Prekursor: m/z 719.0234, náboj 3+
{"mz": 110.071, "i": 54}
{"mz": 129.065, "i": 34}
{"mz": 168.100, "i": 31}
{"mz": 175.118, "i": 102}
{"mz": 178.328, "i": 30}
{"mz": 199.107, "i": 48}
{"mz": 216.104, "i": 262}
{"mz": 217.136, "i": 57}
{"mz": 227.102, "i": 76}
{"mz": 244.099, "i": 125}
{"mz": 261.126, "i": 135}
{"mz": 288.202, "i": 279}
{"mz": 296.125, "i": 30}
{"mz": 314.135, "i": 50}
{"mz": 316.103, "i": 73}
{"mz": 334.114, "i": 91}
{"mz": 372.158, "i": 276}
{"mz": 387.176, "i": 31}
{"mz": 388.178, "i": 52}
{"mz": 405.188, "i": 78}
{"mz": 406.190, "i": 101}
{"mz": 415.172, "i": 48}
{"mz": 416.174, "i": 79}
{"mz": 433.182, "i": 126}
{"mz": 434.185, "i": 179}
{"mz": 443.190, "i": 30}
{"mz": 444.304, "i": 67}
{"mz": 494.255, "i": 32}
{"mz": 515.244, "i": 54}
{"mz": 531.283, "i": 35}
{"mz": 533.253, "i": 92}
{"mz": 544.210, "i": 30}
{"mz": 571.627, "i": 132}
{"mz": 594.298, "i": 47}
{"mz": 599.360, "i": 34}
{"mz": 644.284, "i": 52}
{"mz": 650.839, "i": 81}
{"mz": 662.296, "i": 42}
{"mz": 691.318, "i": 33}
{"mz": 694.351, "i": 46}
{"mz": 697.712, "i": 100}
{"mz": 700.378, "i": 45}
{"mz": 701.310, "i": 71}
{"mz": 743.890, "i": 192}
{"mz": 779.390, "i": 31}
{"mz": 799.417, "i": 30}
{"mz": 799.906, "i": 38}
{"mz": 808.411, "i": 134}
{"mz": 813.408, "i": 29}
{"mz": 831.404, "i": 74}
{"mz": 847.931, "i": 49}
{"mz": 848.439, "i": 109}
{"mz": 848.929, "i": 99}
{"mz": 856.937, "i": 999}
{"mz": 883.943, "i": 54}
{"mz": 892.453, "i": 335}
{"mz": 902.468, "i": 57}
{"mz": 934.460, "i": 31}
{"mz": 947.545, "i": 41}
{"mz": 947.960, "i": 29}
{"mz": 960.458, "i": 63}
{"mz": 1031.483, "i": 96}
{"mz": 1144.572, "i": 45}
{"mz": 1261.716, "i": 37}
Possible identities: {"M[Oxidation]LQ[Ammonia-loss]APESVLAEHYQDLRR": "moderate"}
Precursor neutral mass: 2154.048 Da
Assigned peaks: immonium H at 110.07; y1 at 175.12; PE-CO internal at 199.11; PE internal at 227.10; b2 at 261.13; PES-H2O internal at 296.13; PES internal at 314.14; b3 at 372.16; b4 at 443.19; y3 at 444.30; y7^2 at 494.26; HYQD internal at 544.21; y9^2 at 594.30; y10^2 at 650.84; y11^2 at 700.38; y12^2 at 743.89; y13-NH3^2 at 799.91; y13^2 at 808.41; y14-H2O^2 at 847.93; y14^2 at 856.94; y15-NH3^2 at 883.94; y15^2 at 892.45

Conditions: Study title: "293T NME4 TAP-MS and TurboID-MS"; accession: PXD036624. The sample originates from Homo sapiens. Sample conditions: strain: HEK293T; material: cells; treatment: bait: NME4. Digestion of the proteins employed trypsin. Note that the data were acquired on Q Exactive HF with HCD fragmentation.